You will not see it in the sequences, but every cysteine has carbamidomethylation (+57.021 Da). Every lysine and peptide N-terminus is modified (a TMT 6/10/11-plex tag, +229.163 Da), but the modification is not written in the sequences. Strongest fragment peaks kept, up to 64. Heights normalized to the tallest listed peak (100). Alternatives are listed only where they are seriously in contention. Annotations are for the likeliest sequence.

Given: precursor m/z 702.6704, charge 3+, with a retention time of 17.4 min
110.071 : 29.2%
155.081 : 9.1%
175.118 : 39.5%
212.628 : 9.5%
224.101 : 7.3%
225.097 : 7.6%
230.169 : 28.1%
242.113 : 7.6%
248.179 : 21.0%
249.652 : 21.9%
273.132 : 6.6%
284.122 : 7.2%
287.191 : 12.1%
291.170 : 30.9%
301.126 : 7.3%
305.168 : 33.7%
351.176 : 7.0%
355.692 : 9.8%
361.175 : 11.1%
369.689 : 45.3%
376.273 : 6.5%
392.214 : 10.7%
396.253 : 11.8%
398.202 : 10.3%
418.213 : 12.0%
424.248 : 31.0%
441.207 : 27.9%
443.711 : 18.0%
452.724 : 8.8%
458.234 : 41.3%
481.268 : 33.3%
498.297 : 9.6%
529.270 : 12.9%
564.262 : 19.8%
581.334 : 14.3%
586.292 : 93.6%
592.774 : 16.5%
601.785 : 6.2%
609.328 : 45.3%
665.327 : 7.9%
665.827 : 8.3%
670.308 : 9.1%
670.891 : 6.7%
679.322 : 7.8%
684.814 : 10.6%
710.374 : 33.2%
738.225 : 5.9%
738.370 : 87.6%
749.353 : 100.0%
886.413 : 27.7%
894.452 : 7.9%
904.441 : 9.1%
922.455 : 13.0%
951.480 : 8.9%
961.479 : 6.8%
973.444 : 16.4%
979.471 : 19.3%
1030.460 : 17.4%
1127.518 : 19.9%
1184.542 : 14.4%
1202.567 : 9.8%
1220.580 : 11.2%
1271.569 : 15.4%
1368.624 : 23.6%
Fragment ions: [(175.118, "y1 +R"), (458.234, "y4 +PGE"), (529.270, "y5 +A"), (586.292, "y6 +G"), (749.353, "y7 +Y"), (886.413, "y8 +H"), (443.711, "y8^2"), (973.444, "y9 +S"), (1030.460, "y10 +G"), (1127.518, "y11 +P"), (564.262, "y11^2"), (1184.542, "y12 +G"), (592.774, "y12^2"), (1271.569, "y13 +S"), (1368.624, "y14 +P"), (684.814, "y14^2"), (287.191, "b1 +G"), (424.248, "b2 +H"), (212.628, "b2^2"), (481.268, "b3 +G"), (609.328, "b4 +Q"), (305.168, "b4^2"), (738.370, "b5 +E"), (369.689, "b5^2"), (418.213, "b6^2 +P"), (922.455, "b7 +S"), (979.471, "b8 +G"), (1220.580, "b11 +PGS"), (679.322, "b12^2 +H"), (441.207, "y4-NH3"), (361.175, "b5-NH3^2"), (904.441, "b7-H2O"), (452.724, "b7-H2O^2"), (1202.567, "b11-H2O"), (601.785, "b11-H2O^2"), (396.253, "a2"), (581.334, "a4"), (710.374, "a5"), (951.480, "a8"), (155.081, "GP internal"), (224.101, "PSG-H2O internal"), (225.097, "SH internal"), (242.113, "PSG internal"), (273.132, "HY-CO internal"), (284.122, "PGE internal"), (301.126, "HY internal"), (110.071, "immonium H"), (230.169, "cleaved tag")]
Suggested sequence: GHGQEPSGPGSHYGAPGER
Assignment confidence: 0.99
Precursor error: +0.8 ppm
Intensity explained: 86%
Cleavages seen: 16 of 18
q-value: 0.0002
Observed mass: 2104.989 Da
Residues the ladder does not order: P16-E18

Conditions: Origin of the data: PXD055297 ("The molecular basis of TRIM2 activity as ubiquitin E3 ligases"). The study's record names Homo sapiens and Mus musculus. Conditions of this sample: method: TMT isobaric labelling, high pH reversed-phase fractionation, nanoLC-MS/MS DDA; fraction: fraction 3. Digestion enzyme: trypsin. Method used for fragmentation: HCD.